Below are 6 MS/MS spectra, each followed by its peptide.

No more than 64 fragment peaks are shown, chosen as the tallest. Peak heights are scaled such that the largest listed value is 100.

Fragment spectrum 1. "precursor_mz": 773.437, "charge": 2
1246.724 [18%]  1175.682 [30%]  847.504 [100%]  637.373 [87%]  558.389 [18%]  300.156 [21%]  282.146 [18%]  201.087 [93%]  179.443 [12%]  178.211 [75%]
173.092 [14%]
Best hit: EAVAGASLPLPFVFK
Confidence in the match: good
Other contenders: none
Protein match: 60S ribosomal protein L4 (LOC113508986, A0A7E5X5U8)
Protein positions: 18-32
Cleavage: one end was not made by the enzyme
Residues whose order the peaks leave open: E1-A2, G5-L8, P9-L10, P11-K15
Identified fragments:
1246.724 [18%](y12)  1175.682 [30%](y11)  847.504 [100%](y7)  637.373 [87%](y5)  558.389 [18%](?)  300.156 [21%](b3)  282.146 [18%](b3-H2O)  201.087 [93%](b2)  179.443 [12%](?)  178.211 [75%](?)
173.092 [14%](a2)

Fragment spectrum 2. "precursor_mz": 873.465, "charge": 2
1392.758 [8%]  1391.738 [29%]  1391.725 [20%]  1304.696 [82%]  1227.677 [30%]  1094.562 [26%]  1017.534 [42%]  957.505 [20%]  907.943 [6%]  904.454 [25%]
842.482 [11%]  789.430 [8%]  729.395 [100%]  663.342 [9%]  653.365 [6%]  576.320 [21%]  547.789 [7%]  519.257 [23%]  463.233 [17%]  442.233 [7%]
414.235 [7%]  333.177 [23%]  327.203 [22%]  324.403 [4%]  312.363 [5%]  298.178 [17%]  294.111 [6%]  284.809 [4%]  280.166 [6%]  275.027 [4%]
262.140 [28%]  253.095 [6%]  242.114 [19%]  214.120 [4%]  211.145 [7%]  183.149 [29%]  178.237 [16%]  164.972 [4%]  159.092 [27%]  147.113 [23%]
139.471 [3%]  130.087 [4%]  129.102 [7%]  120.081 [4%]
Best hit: SGPISPLHDIPLWADK
Confidence in the match: firm
Other contenders: none
Cleavage: one end was not made by the enzyme
Residues whose order the peaks leave open: S1-P3, P6-L7, P11-L12
Identified fragments:
1392.758 [8%](?)  1391.738 [29%](y12)  1391.725 [20%](?)  1304.696 [82%](y11)  1227.677 [30%](b12)  1094.562 [26%](y9)  1017.534 [42%](b10)  957.505 [20%](y8)  907.943 [6%](?)  904.454 [25%](b9)
842.482 [11%](y7)  789.430 [8%](b8)  729.395 [100%](y6)  663.342 [9%](?)  653.365 [6%](?)  576.320 [21%](internal PLHDI)  547.789 [7%](y9++)  519.257 [23%](y4)  463.233 [17%](internal PLHD)  442.233 [7%](b5)
414.235 [7%](a5)  333.177 [23%](y3)  327.203 [22%](?)  324.403 [4%](?)  312.363 [5%](?)  298.178 [17%](internal PIS)  294.111 [6%](?)  284.809 [4%](?)  280.166 [6%](internal PIS-H2O)  275.027 [4%](?)
262.140 [28%](y2)  253.095 [6%](internal HD)  242.114 [19%](b3)  214.120 [4%](a3)  211.145 [7%](internal PI)  183.149 [29%](internal PI-CO)  178.237 [16%](?)  164.972 [4%](?)  159.092 [27%](W immonium)  147.113 [23%](y1)
139.471 [3%](?)  130.087 [4%](y1-NH3)  129.102 [7%](y1-H2O)  120.081 [4%](?)

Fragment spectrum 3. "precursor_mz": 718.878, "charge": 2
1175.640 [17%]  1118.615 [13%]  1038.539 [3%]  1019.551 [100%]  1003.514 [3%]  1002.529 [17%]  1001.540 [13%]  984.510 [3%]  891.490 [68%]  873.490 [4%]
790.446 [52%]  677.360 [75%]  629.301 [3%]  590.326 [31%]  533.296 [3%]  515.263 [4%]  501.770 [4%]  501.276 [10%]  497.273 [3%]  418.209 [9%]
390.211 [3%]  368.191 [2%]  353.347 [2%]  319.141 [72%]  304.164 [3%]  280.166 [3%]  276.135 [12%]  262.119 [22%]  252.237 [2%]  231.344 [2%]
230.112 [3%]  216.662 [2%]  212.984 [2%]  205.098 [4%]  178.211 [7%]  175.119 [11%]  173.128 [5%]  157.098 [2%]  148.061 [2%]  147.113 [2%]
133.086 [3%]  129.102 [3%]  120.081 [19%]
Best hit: (+43.01)-AFGVQTLSGTGSLR
Confidence in the match: good
Other contenders: none
Residues whose order the peaks leave open: A1-F2, G9-L13
Identified fragments:
1175.640 [17%](y12)  1118.615 [13%](y11)  1038.539 [3%](?)  1019.551 [100%](y10)  1003.514 [3%](?)  1002.529 [17%](y10-NH3)  1001.540 [13%](y10-H2O)  984.510 [3%](?)  891.490 [68%](y9)  873.490 [4%](?)
790.446 [52%](y8)  677.360 [75%](y7)  629.301 [3%](b6-H2O)  590.326 [31%](y6)  533.296 [3%](?)  515.263 [4%](?)  501.770 [4%](y10-NH3++)  501.276 [10%](y10-H2O++)  497.273 [3%](?)  418.209 [9%](b4)
390.211 [3%](?)  368.191 [2%](?)  353.347 [2%](?)  319.141 [72%](b3)  304.164 [3%](internal FGV)  280.166 [3%](?)  276.135 [12%](?)  262.119 [22%](b2)  252.237 [2%](?)  231.344 [2%](?)
230.112 [3%](internal QT)  216.662 [2%](?)  212.984 [2%](?)  205.098 [4%](internal FG)  178.211 [7%](?)  175.119 [11%](y1)  173.128 [5%](?)  157.098 [2%](internal GV)  148.061 [2%](?)  147.113 [2%](?)
133.086 [3%](?)  129.102 [3%](internal GV-CO)  120.081 [19%](F immonium)

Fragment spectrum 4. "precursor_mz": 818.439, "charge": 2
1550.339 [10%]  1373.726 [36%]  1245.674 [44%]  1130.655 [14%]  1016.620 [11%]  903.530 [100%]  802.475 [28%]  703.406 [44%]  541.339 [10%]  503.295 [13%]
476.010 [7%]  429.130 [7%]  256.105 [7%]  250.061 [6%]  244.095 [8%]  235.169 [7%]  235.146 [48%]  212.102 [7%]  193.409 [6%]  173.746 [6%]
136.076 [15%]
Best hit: YVQDNLTVTVASLGR
Confidence in the match: firm
Other contenders: none
Protein match: T-complex protein 1 subunit alpha (LOC113496858, A0A7E5VV65)
Protein positions: 134-148
Residues whose order the peaks leave open: Y1-V2, T9-V10, A11-R15
Identified fragments:
1550.339 [10%](?)  1373.726 [36%](y13)  1245.674 [44%](y12)  1130.655 [14%](y11)  1016.620 [11%](y10)  903.530 [100%](y9)  802.475 [28%](y8)  703.406 [44%](y7)  541.339 [10%](?)  503.295 [13%](y5)
476.010 [7%](?)  429.130 [7%](?)  256.105 [7%](?)  250.061 [6%](?)  244.095 [8%](internal QD)  235.169 [7%](?)  235.146 [48%](a2)  212.102 [7%](?)  193.409 [6%](?)  173.746 [6%](?)
136.076 [15%](Y immonium)

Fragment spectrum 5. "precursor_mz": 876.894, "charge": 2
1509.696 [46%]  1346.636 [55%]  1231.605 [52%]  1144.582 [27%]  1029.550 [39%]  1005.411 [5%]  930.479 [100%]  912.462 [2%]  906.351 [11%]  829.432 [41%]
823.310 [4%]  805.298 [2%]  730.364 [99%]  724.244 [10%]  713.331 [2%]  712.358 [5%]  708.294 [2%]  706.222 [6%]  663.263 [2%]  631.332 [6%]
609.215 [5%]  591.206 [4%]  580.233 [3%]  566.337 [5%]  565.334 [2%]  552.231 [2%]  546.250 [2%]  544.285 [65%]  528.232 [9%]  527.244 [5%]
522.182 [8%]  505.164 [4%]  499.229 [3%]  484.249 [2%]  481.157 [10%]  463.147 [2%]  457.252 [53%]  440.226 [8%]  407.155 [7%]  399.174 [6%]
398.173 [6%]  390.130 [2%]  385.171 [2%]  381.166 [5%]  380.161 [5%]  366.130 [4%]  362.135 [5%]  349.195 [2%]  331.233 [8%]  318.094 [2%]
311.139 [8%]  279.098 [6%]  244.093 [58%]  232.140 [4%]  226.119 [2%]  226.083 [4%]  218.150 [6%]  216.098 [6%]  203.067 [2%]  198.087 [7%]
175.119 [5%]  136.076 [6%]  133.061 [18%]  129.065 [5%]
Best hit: N(+0.98)QYDSDVTVWSPQGR
Confidence in the match: good
Other contenders: none
Residues whose order the peaks leave open: N1-Q2, P12-Q13
Identified fragments:
1509.696 [46%](y13)  1346.636 [55%](y12)  1231.605 [52%](y11)  1144.582 [27%](y10)  1029.550 [39%](y9)  1005.411 [5%](b9-H2O)  930.479 [100%](y8)  912.462 [2%](y8-H2O)  906.351 [11%](b8-H2O)  829.432 [41%](y7)
823.310 [4%](b7)  805.298 [2%](b7-H2O)  730.364 [99%](y6)  724.244 [10%](b6)  713.331 [2%](y6-NH3)  712.358 [5%](y6-H2O)  708.294 [2%](?)  706.222 [6%](?)  663.263 [2%](?)  631.332 [6%](?)
609.215 [5%](b5)  591.206 [4%](b5-H2O)  580.233 [3%](?)  566.337 [5%](?)  565.334 [2%](?)  552.231 [2%](?)  546.250 [2%](?)  544.285 [65%](y5)  528.232 [9%](?)  527.244 [5%](?)
522.182 [8%](b4)  505.164 [4%](?)  499.229 [3%](internal WSPQ)  484.249 [2%](?)  481.157 [10%](internal YDSD)  463.147 [2%](?)  457.252 [53%](y4)  440.226 [8%](y4-NH3)  407.155 [7%](b3)  399.174 [6%](?)
398.173 [6%](?)  390.130 [2%](b3-NH3)  385.171 [2%](?)  381.166 [5%](?)  380.161 [5%](?)  366.130 [4%](internal YDS)  362.135 [5%](?)  349.195 [2%](?)  331.233 [8%](?)  318.094 [2%](internal DSD)
311.139 [8%](?)  279.098 [6%](internal YD)  244.093 [58%](b2)  232.140 [4%](y2)  226.119 [2%](internal PQ)  226.083 [4%](b2-H2O)  218.150 [6%](?)  216.098 [6%](a2)  203.067 [2%](internal DS)  198.087 [7%](?)
175.119 [5%](y1)  136.076 [6%](Y immonium)  133.061 [18%](?)  129.065 [5%](?)

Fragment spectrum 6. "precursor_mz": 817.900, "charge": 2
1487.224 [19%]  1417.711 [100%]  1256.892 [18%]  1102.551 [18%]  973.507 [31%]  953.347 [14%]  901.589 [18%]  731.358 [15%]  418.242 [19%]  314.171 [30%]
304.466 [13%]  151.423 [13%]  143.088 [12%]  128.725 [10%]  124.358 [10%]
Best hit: TDPFAEGGKTPDVGSR via the M+1 peak
Confidence in the match: good
Other contenders: none
Residues whose order the peaks leave open: T1-D2, P3-A5, G7-D12, V13-R16
Identified fragments:
1487.224 [19%](?)  1417.711 [100%](y14)  1256.892 [18%](?)  1102.551 [18%](y11)  973.507 [31%](y10)  953.347 [14%](?)  901.589 [18%](?)  731.358 [15%](?)  418.242 [19%](y4)  314.171 [30%](?)
304.466 [13%](?)  151.423 [13%](?)  143.088 [12%](?)  128.725 [10%](?)  124.358 [10%](?)

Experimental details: Organisms in this study: Spodoptera frugiperda and Trichoplusia ni. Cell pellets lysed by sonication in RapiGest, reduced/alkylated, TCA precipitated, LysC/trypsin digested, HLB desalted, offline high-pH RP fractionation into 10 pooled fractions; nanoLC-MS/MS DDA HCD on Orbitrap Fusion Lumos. Enzymatic digestion was performed using trypsin. These are deconvoluted peaks, so an ion of higher charge, the precursor included, can appear at its 1+ m/z.